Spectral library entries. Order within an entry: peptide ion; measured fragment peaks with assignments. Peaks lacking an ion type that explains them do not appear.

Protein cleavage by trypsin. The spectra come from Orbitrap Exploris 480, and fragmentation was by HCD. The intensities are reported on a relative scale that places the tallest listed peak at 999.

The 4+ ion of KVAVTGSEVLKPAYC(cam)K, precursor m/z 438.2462
102.05 197 imm(E); 129.10 999 y1-H2O; 130.09 243 y1-NH3; 136.08 664 imm(Y); 147.11 384 y1;
299.21 111 b3; 307.14 130 y2; 319.65 99 y5 2+; 383.70 70 y6 2+; 398.27 236 b4;
440.24 77 y7 2+; 470.20 99 y3; 489.78 138 y8 2+; 541.24 70 y4; 545.29 71 y9-H2O 2+;
554.30 85 y9 2+; 597.82 112 y10 2+; 626.32 128 y11 2+; 626.83 135 y11 2+ isotope; 638.30 529 y5;
766.39 132 y6; 879.48 100 y7
Estimated confidence: secure

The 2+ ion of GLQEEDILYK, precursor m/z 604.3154
101.07 497 imm(Q); 102.05 134 imm(E); 129.10 773 y1-H2O; 130.09 218 y1-NH3; 136.08 322 imm(Y);
143.12 999 a2; 147.11 467 y1; 171.11 311 b2; 299.17 99 b3; 310.18 312 y2;
423.26 237 y3; 510.26 447 y8-H2O 2+; 519.27 76 y8 2+; 536.34 98 y4; 595.30 87 parent-H2O 2+;
595.79 77 parent-NH3 2+; 651.38 119 y5; 780.42 242 y6; 891.44 74 y7-H2O; 909.45 417 y7;
1020.49 271 y8-NH3; 1037.51 230 y8
Estimated confidence: secure

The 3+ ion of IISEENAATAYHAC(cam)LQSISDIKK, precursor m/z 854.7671
129.10 477 y1-H2O; 133.04 136 imm(C(cam)); 147.11 110 y1; 199.18 725 a2; 227.17 278 b2;
275.21 96 y2; 314.21 51 b3; 388.29 62 y3; 773.39 57 y13-NH3 2+; 867.94 90 y15 2+;
903.46 161 y16 2+; 938.98 117 y17 2+; 996.01 164 y18 2+; 1030.48 87 b19 2+; 1051.53 111 y19-H2O 2+;
1060.53 131 y19 2+; 1125.04 139 y20 2+; 1159.57 81 y21-H2O 2+; 1160.06 140 y21-NH3 2+; 1168.56 999 y21 2+;
1225.11 65 y22 2+; 1262.67 67 y11; 1399.74 59 y12
Estimated confidence: secure

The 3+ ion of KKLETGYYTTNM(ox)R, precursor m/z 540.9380
102.05 69 imm(E); 129.10 478 b2 2+; 136.08 999 imm(Y); 175.12 114 y1; 372.20 51 y3-CH4SO;
410.73 60 b7 2+; 436.20 109 y3; 473.25 131 y4-CH4SO; 534.94 62 parent-H2O 3+; 535.27 72 parent-NH3 3+;
537.24 250 y4; 574.29 221 y5-CH4SO; 638.29 414 y5; 657.40 68 b6; 737.36 121 y6-CH4SO;
783.34 47 y6-H2O; 801.36 188 y6; 820.45 280 b7; 983.51 65 b8
Estimated confidence: secure

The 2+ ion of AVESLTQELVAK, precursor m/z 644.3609
101.07 17 imm(Q); 102.05 78 imm(E); 129.10 93 y1-H2O; 130.09 37 y1-NH3; 143.12 999 a2;
147.11 122 y1; 171.11 651 b2; 187.14 66 internal LT-CO; 189.09 25 internal ES-CO; 199.07 65 internal ES-H2O;
200.14 16 y2-H2O; 201.12 47 y2-NH3; 215.14 41 internal LT; 217.08 51 internal ES; 218.15 190 y2;
229.12 54 internal VE; 230.11 23 internal TQ; 258.11 19 internal QE; 272.16 15 a3; 284.16 17 internal SLT-H2O;
300.16 98 b3; 302.17 15 internal SLT; 312.16 59 internal ESL-H2O; 317.22 105 y3; 330.17 18 internal ESL;
369.18 90 b4-H2O; 371.19 20 internal QEL; 387.19 60 b4; 394.73 27 y7 2+; 430.30 89 y4;
442.27 23 y8-H2O 2+; 482.26 43 b5-H2O; 485.78 21 y9-H2O 2+; 599.84 16 y11-H2O 2+; 670.38 31 y6-NH3;
687.40 151 y6; 788.45 563 y7; 841.40 27 b8-NH3; 883.53 43 y8-H2O; 901.54 165 y8;
970.56 41 y9-H2O; 971.55 35 y9-NH3; 988.57 407 y9; 1099.60 104 y10-H2O; 1117.61 486 y10
Estimated confidence: secure